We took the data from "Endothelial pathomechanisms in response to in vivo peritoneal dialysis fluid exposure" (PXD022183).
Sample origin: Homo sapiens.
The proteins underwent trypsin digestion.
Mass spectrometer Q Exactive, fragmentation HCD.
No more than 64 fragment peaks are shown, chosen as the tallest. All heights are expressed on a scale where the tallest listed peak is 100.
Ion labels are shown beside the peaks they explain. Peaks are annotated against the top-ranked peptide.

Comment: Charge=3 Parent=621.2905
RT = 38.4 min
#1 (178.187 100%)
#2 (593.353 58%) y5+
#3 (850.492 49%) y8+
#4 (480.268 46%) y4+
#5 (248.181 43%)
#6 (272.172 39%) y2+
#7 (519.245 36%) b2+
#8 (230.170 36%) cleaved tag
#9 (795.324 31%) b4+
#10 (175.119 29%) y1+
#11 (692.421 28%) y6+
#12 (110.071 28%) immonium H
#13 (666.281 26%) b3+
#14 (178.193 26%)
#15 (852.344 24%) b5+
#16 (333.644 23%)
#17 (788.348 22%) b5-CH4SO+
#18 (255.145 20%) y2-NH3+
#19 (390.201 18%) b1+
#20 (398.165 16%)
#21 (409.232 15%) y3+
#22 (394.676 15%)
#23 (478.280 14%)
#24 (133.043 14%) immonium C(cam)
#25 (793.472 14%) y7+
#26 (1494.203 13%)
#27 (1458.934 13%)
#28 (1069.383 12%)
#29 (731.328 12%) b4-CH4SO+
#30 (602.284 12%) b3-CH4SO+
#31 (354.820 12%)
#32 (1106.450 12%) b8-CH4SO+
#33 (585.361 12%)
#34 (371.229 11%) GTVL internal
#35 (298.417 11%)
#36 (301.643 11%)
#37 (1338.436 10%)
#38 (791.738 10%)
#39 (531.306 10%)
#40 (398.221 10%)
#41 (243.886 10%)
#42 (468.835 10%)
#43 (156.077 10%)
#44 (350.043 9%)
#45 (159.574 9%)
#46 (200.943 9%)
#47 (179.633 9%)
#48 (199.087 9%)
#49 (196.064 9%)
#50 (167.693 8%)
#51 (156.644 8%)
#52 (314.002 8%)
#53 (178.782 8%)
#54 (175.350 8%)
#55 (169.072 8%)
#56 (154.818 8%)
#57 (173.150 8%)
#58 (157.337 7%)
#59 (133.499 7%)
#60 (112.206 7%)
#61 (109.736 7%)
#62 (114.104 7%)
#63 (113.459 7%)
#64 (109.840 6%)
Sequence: (tmt)-C(cam)EM(ox)EGC(cam)GTVLAHPR - 99%
PTMs: a TMT 6/10/11-plex tag on the N-terminus, carbamidomethylation on C1, oxidation on M3 and carbamidomethylation on C6 | Bond coverage: 13 of 13 | Species: Homo sapiens | Order taken from the database: none